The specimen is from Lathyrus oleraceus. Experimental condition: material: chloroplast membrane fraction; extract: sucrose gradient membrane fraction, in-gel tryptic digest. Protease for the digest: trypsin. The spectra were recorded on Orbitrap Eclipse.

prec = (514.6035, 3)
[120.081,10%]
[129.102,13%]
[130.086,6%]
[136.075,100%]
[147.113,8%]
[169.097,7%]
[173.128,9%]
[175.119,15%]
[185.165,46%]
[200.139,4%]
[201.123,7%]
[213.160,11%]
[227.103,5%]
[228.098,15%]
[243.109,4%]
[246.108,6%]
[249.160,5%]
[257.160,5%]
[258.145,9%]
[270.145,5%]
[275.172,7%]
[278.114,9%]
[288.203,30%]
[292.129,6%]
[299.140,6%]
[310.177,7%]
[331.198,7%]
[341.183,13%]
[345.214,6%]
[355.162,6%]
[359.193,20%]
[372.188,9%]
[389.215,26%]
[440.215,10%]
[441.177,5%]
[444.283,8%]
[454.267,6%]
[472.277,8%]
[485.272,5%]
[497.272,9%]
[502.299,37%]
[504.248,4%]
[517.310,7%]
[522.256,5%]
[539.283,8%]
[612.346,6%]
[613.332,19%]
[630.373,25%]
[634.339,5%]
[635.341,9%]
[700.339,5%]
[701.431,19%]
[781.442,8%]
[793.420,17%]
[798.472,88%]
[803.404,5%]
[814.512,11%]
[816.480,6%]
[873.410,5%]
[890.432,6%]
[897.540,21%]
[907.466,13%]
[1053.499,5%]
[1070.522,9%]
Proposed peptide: ISSALYNYQINQK
ID confidence: almost certain
Modified residues: none
Formula: C69H108N18O22
Calculated monoisotopic mass: 1540.7886 Da
Share of listed intensity explained: 52%
Bonds covered: 9 of 12
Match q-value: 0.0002
Order not fixed by the main ion series: I1-S2, S3-A4, Y8-Q9
Labelled peaks: y1-H2O 129.102, y1-NH3 130.086, imm(Y) 136.075, y1 147.113, a2 173.128, b2 201.123, internal SSA-H2O 228.098, internal NQ 243.109, internal SSA 246.108, y2-H2O 257.160, y2-NH3 258.145, b3-H2O 270.145, y2 275.172, internal YN 278.114, internal YQ 292.129, a4 331.198, b4-H2O 341.183, b4 359.193, y3-NH3 372.188, y3 389.215, internal YNY 441.177, a5 444.283, b5-H2O 454.267, b5 472.277, y4-NH3 485.272, y4 502.299, y5-NH3 613.332, b6 635.341, y6 793.420, y7-NH3 890.432, y7 907.466, y8-NH3 1053.499, y8 1070.522